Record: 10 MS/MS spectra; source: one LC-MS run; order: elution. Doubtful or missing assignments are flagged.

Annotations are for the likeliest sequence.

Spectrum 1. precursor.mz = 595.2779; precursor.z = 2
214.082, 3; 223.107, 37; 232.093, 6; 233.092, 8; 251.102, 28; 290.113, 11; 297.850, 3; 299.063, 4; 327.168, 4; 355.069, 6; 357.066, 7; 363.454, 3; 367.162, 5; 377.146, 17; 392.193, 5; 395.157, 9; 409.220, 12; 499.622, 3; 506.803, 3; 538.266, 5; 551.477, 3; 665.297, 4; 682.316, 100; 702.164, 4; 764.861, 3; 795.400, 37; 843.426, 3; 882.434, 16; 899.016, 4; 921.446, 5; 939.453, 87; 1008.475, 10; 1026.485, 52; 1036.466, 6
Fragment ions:
ion	m/z
int SGS-H2O	214.082
a2	223.107
int SGS	232.093
b2-H2O	233.092
b2	251.102
b3-H2O	290.113
a4	367.162
b4-H2O	377.146
y3-NH3	392.193
b4	395.157
y3	409.220
y4	538.266
y6	682.316
y7	795.400
y8	882.434
y9-H2O	921.446
y9	939.453
y10-H2O	1008.475
y10	1026.485
Candidate peptides: {"YSGSISGEYAR": "confident, 99%"}
Organism: Chlorobaculum tepidum

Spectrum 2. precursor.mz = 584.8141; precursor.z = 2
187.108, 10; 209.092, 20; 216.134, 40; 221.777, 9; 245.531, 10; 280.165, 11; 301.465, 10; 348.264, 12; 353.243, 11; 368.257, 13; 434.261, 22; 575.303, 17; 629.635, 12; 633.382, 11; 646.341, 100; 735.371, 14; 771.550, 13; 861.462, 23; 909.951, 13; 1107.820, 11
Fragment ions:
ion	m/z
int VS	187.108
b2	209.092
int SK	216.134
a3	280.165
y4	434.261
y6	646.341
b7	735.371
y8	861.462
Candidate peptides: {"(pyro)-QPVSKPDSSLK": "fairly confident, 90%"}
Organism: Chlorobaculum tepidum

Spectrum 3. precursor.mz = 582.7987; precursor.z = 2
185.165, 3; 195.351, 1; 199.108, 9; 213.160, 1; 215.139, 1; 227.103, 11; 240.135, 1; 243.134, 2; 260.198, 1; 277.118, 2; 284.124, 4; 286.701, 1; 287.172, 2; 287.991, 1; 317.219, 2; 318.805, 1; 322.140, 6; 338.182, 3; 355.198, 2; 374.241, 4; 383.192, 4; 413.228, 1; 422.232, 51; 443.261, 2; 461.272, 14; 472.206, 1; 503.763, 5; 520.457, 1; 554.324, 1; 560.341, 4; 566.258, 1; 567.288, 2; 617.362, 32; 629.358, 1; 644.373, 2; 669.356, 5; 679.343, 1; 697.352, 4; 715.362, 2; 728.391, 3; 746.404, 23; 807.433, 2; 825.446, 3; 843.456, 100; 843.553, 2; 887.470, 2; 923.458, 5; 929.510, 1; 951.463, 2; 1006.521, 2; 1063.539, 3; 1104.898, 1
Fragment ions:
ion	m/z
int PE-CO	199.108
int PE	227.103
y2	260.198
int PEG	284.124
y3	317.219
b3	322.140
y4	374.241
int PEGV	383.192
y9-H2O++	413.228
y9++	422.232
y5-H2O	443.261
y5	461.272
y10++	503.763
y6	560.341
y7	617.362
y8-H2O	728.391
y8	746.404
y9-H2O	825.446
y9	843.456
y10	1006.521
y11	1063.539
Candidate peptides: {"TGYPEGVSGGIK": "confident, 99%"}
Organism: Chlorobaculum tepidum

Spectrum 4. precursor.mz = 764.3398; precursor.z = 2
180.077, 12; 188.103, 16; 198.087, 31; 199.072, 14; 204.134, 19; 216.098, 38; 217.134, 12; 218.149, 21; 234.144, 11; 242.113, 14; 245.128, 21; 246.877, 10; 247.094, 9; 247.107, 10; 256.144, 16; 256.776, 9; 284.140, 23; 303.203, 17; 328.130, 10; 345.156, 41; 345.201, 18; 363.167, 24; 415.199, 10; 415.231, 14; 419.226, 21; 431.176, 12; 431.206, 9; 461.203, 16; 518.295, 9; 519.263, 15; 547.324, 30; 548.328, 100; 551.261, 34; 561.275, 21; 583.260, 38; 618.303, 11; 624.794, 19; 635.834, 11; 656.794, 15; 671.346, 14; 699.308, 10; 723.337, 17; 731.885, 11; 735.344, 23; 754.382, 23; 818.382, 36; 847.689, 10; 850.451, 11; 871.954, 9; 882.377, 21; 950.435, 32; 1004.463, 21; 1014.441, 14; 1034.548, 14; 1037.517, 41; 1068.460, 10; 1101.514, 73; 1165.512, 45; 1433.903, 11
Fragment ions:
ion	m/z
a2	188.103
b2-H2O	198.087
b2-NH3	199.072
b2	216.098
y2	218.149
b3-H2O	345.156
b3	363.167
int PWM(ox)	431.176
int FPW	431.206
y9-CH4SO++	551.261
y9++	583.260
y10-CH4SO++	624.794
y10++	656.794
y6-CH4SO	671.346
y6	735.344
y7-CH4SO	818.382
y7	882.377
y8-CH4SO	1004.463
y8	1068.460
y9-CH4SO	1101.514
y9	1165.512
Candidate peptides: {"QSFPWM(ox)NQM(ox)QAK": "confident, 99%"}
Organism: Chlorobaculum tepidum

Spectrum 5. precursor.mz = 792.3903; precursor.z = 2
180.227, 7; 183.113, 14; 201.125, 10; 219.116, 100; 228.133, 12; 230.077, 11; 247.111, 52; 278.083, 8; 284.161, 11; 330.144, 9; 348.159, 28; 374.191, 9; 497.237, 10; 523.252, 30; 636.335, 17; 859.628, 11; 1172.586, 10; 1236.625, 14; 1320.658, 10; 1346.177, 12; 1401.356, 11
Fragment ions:
ion	m/z
b2-CH4SO	183.113
int VT	201.125
a2	219.116
int GAV	228.133
int ND	230.077
b2	247.111
b3-CH4SO	284.161
b3	348.159
y4	523.252
y5	636.335
y12	1236.625
Candidate peptides: {"M(ox)VTSANTGAVLKNDF": "fairly confident, 90%"}
Organism: Chlorobaculum tepidum

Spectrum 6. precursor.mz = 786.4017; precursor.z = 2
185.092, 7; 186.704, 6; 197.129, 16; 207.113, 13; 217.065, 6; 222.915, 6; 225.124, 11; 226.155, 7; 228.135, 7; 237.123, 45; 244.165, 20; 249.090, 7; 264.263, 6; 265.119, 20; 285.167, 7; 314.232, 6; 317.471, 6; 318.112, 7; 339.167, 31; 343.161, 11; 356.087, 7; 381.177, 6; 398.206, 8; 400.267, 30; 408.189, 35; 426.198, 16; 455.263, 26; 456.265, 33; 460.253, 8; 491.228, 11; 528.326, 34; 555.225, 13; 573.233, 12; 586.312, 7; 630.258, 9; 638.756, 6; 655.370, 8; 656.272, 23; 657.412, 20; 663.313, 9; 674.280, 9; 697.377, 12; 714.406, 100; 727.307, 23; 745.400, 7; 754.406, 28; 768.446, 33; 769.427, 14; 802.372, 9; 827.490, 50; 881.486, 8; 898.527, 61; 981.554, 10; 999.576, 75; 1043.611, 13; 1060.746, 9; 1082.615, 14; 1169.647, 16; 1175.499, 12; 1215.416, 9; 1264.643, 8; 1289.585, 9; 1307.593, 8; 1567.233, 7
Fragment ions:
ion	m/z
a2	197.129
b2-H2O	207.113
b2	225.124
y2-H2O	226.155
int IN	228.135
y2	244.165
int M(ox)T	249.090
int QR	285.167
b3	339.167
a4	398.206
y3	400.267
b4-H2O	408.189
b4	426.198
y4	528.326
b5-H2O	555.225
b5	573.233
b6-H2O	656.272
b6	674.280
y5-NH3	697.377
y5	714.406
b7-H2O	727.307
precursor-CH4SO++	754.406
y6	827.490
y7	898.527
y8	999.576
y9-CH4SO	1082.615
y10-CH4SO	1169.647
b11-CH4SO	1264.643
Candidate peptides: {"(pyro)-QINSM(ox)TALWQRPK": "confident, 99%"}
Organism: Chlorobaculum tepidum

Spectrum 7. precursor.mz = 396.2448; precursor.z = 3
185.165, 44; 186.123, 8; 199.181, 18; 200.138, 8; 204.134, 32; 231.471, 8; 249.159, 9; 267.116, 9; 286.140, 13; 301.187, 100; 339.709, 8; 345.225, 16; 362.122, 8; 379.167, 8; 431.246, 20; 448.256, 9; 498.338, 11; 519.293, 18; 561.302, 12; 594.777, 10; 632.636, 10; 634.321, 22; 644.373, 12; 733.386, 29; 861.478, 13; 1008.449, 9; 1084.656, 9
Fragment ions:
ion	m/z
a2	185.165
y2-H2O	186.123
y2	204.134
int VDA	286.140
y3	301.187
y8++	431.246
y4	448.256
y5	519.293
y6	634.321
y7	733.386
y8	861.478
Candidate peptides: {"VIIKVDAFPGK": "confident, 99%"}
Organism: Chlorobaculum tepidum

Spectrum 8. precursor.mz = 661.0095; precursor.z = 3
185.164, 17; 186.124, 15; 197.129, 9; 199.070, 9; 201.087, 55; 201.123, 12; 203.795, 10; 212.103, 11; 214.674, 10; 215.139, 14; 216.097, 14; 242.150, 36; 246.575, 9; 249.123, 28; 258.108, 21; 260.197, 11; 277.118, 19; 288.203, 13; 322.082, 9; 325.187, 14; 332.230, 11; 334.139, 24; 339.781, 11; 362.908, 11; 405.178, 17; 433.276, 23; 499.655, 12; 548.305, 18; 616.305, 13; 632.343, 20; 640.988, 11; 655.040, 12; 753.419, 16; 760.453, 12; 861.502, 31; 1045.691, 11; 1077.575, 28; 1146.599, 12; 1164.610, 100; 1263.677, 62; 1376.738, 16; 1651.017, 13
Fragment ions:
ion	m/z
int GK	186.124
b2	201.087
int TV	201.123
int GAI	242.150
int EF-CO	249.123
int EGA	258.108
int EF	277.118
y3	332.230
int FEG	334.139
int FEGA	405.178
y4	433.276
y5	548.305
y12++	632.343
y7	760.453
y8	861.502
y10	1077.575
y11-H2O	1146.599
y11	1164.610
y12	1263.677
Candidate peptides: {"AEFEGAIVSSETVLDTGKK": "confident, 99%"}
Organism: Chlorobaculum tepidum

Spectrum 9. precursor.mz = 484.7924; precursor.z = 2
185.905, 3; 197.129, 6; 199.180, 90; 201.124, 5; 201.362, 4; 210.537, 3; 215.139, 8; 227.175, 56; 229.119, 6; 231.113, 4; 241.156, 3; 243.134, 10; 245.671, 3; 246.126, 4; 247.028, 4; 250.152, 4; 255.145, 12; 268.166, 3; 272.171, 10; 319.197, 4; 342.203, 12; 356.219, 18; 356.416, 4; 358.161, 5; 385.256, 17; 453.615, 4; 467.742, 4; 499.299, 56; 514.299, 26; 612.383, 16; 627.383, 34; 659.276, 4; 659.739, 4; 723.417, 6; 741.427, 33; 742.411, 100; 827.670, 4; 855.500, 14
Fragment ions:
ion	m/z
a2	199.180
int LD-CO	201.124
int IE-CO	215.139
b2	227.175
int LD	229.119
int IE	243.134
y2-NH3	255.145
y2	272.171
b3	342.203
int IEI	356.219
int DIE	358.161
y3	385.256
y4	514.299
y5	627.383
y6	742.411
y7	855.500
Candidate peptides: {"LLDIEIPR": "confident, 99%"}
Organism: Chlorobaculum tepidum

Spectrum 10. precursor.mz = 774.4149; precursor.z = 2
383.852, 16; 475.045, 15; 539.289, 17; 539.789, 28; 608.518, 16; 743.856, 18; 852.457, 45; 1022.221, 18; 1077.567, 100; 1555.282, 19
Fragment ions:
ion	m/z
y10++	539.289
y8	852.457
y10	1077.567
Candidate peptides: {"(pyro)-QFLVPQGASYTVVR": "tentative, 60%", "something unlisted": "tentative, 40%"}

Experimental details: organism=Chlorobaculum tepidum TLS. Sample conditions: material: extracellular sulfur globules; time: 20 hours post incubation. Proteins were subjected to digestion with trypsin. Fragmented using HCD.